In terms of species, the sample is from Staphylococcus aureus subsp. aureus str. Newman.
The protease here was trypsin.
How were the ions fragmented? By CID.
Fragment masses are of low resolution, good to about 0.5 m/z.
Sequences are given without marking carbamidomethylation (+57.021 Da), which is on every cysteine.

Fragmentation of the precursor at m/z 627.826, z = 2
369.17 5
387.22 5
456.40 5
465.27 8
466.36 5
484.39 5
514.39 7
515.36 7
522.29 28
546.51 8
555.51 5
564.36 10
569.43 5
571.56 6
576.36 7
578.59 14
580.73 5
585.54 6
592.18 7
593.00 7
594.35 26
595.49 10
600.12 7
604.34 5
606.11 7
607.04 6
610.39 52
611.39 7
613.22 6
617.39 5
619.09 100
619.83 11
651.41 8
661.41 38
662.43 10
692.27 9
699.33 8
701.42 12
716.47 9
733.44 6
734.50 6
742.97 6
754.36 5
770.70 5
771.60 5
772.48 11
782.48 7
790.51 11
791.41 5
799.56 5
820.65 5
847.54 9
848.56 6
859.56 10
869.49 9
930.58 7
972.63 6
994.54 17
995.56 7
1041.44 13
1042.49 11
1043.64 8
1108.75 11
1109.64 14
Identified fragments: 465.27 is y4+; 594.35 is y5+ +E; 546.51 is b4+; 661.41 is b5+ +D; 790.51 is b6+ +E; 847.54 is b7+ +G; 994.54 is b8+ +F; 576.36 is y5-H2O+; 692.27 is y6-NH3+; 772.48 is b6-H2O+; 619.09 is parent-H2O++; 595.49 is y5+ M+1; 662.43 is b5+ M+1; 791.41 is b6+ M+1; 848.56 is b7+ M+1; 995.56 is b8+ M+1
Ranking:
1. RYLLDEGFNK	98%
Mods: none; Molecular formula: C57H87N15O17; Calculated monoisotopic mass: 1253.6404 Da; Share of listed intensity explained: 41%; Bonds covered: 5 of 9; Organism: Staphylococcus aureus; Neutral mass: 1253.637 Da